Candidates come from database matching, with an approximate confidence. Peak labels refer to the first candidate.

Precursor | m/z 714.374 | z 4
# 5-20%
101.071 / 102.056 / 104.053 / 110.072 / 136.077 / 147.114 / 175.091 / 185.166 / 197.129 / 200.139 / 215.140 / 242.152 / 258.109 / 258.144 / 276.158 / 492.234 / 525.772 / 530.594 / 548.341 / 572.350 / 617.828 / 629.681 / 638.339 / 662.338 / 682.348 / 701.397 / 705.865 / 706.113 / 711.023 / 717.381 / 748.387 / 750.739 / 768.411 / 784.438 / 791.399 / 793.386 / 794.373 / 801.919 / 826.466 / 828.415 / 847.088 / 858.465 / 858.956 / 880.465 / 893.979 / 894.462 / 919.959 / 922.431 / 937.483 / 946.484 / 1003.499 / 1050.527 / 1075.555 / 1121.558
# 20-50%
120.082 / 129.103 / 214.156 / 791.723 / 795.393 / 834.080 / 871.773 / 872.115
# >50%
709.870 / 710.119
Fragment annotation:
710.119 precursor-NH3(4+)
709.870 precursor-H2O(4+)
129.103 y(1)-H2O
834.080 y(22)(3+)
214.156 a(2)
871.773 y(23)(3+)
795.393 y(14)(2+)
801.919 b(14)-H2O(2+)
748.387 y(20)(3+)
791.399 y(21)(3+)
662.338 y(6)
1050.527 y(9)
894.462 b(16)-NH3(2+)
922.431 y(8)
242.152 b(2)
893.979 b(16)-H2O(2+)
793.386 y(7)
147.114 y(1)
276.158 y(2)
101.071 a(1)
1121.558 y(10)
102.056 imm E
682.348 y(12)(2+)
492.234 y(4)
858.465 b(15)-H2O(2+)
858.956 b(15)-NH3(2+)
530.594 y(14)(3+)
750.739 b(20)(3+)
258.144 y(2)-H2O
525.772 y(9)(2+)
200.139 internal AK
617.828 y(11)(2+)
104.053 imm M
258.109 internal QE
Proposed peptides:
  QLLQELGREPTPEEIAKEMGISEEK	99%
Modifications: none | Formula: C122H204N32O44S | Monoisotopic mass: 2853.4430 Da | Backbone bonds with an ion: 16 of 24 | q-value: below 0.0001 | From protein: RNA polymerase sigma factor SigA (sigA, A0A1M6A647) | Neutral mass: 2853.467 Da

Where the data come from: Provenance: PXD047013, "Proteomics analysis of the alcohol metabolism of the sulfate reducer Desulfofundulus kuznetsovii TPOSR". Biological source: Desulfofundulus sp. TPOSR. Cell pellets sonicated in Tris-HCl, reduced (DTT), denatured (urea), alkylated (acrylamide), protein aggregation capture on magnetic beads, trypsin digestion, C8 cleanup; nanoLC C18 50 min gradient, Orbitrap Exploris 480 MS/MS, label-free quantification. The sample: strain: TPOSR (DSM 110707); genome: GCF_011393055.1; material: cells; treatment: lactate (20 mM) as electron donor; time: mid-exponential phase. The sample was digested using trypsin. The spectra come from Orbitrap Exploris 480, and fragmentation was by HCD.